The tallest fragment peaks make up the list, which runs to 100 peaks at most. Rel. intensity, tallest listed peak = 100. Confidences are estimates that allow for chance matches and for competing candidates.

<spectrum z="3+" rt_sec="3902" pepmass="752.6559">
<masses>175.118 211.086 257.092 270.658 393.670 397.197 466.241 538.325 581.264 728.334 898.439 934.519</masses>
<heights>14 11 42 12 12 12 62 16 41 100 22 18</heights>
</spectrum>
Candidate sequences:
1) EPNDSFFYENDGIFDYQR, 90%
Mods: none; Backbone bonds with an ion: 5 of 17; Measured neutral mass: 2254.946 Da
Explained peaks: 175.118 -> y_1, 466.241 -> y_3, 581.264 -> y_4, 728.334 -> y_5, 898.439 -> y_7

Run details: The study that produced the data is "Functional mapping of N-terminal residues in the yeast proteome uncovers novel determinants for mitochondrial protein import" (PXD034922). Sample: Saccharomyces cerevisiae. Sample details: strain: BY4741; material: cells; genotype: ARD1-protein A tagged; treatment: bait Ard1p (NatA); extract: IgG affinity purification of translating ribosomes (sel-TRAP). The digest was prepared with trypsin. Which instrument and fragmentation? Q Exactive and HCD.